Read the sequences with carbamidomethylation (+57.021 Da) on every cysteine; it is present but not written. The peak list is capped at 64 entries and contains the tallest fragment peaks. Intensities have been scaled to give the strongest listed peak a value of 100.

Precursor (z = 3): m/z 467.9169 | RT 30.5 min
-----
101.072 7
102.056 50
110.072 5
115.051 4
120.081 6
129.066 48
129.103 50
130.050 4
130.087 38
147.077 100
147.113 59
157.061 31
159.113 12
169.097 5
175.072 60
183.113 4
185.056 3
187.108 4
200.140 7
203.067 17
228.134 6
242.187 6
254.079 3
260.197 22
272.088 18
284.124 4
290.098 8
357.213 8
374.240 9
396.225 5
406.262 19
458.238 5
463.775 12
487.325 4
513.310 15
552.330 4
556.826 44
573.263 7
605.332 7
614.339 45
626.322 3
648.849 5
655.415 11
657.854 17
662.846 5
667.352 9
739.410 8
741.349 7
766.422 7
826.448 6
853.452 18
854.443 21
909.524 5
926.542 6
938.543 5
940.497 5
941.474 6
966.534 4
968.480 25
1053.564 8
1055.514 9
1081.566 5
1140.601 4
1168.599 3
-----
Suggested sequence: SSDSVDRPALNLK
Confidence: 0.99
Elemental formula: C58H100N18O22
Error: +2.1 ppm
Share of listed intensity explained: 69%
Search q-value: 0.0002
Residues the ladder does not order: P8-A9
Ion assignments:
-----
101.072 7 [?]
102.056 50 [?]
110.072 5 [?]
115.051 4 [?]
120.081 6 [?]
129.066 48 [?]
129.103 50 [y1-H2O]
130.050 4 [?]
130.087 38 [y1-NH3]
147.077 100 [a2]
147.113 59 [y1]
157.061 31 [b2-H2O]
159.113 12 [int SV-CO]
169.097 5 [int PA]
175.072 60 [b2]
183.113 4 [?]
185.056 3 [int SD-H2O]
187.108 4 [int SV]
200.140 7 [int LN-CO]
203.067 17 [int SD]
228.134 6 [int LN]
242.187 6 [y2-H2O]
254.079 3 [?]
260.197 22 [y2]
272.088 18 [b3-H2O]
284.124 4 [?]
290.098 8 [b3]
357.213 8 [y3-NH3]
374.240 9 [y3]
396.225 5 [int PALN]
406.262 19 [y7(2+)]
458.238 5 [int SVDR]
463.775 12 [y8(2+)]
487.325 4 [y4]
513.310 15 [y9(2+)]
552.330 4 [?]
556.826 44 [y10(2+)]
573.263 7 [?]
605.332 7 [y11-H2O(2+)]
614.339 45 [y11(2+)]
626.322 3 [?]
648.849 5 [y12-H2O(2+)]
655.415 11 [y6]
657.854 17 [y12(2+)]
662.846 5 [?]
667.352 9 [?]
739.410 8 [?]
741.349 7 [?]
766.422 7 [?]
826.448 6 [?]
853.452 18 [?]
854.443 21 [?]
909.524 5 [y8-NH3]
926.542 6 [y8]
938.543 5 [?]
940.497 5 [?]
941.474 6 [?]
966.534 4 [?]
968.480 25 [?]
1053.564 8 [?]
1055.514 9 [?]
1081.566 5 [?]
1140.601 4 [?]
1168.599 3 [?]
-----

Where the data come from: Species: Sus scrofa domesticus. Protein digestion was performed with trypsin. Instrument and fragmentation method: Q Exactive HF, HCD.